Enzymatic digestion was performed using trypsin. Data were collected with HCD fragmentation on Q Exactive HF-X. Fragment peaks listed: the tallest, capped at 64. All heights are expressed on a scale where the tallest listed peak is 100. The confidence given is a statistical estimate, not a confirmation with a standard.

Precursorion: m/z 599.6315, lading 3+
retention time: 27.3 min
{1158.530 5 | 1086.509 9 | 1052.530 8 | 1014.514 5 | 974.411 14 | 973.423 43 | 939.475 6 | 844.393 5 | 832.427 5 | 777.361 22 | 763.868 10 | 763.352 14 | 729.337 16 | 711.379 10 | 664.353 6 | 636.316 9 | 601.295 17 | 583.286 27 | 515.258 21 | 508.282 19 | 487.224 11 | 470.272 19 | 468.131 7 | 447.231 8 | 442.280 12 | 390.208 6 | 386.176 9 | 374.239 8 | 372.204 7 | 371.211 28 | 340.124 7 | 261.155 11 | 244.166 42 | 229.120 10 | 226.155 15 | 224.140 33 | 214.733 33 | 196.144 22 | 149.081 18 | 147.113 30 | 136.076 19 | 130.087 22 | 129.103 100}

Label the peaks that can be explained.
147.113: y1
244.166: y2
583.286: y5
711.379: y6
939.475: y8
763.868: y13^2
386.176: b3
487.224: b4
973.423: b8
1086.509: b9
777.361: b13^2
129.103: y1-18
130.087: y1-17
226.155: y2-18
340.124: internal SDH

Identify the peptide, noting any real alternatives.
RNDTLEEDLKSDHPK
Estimated confidence: near certain

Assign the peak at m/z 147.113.
It is y1 at m/z 147.113: the last residue (K), charge 1+.

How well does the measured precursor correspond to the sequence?
The theoretical value, m/z 599.6306, yields a relative error of +1.5 ppm.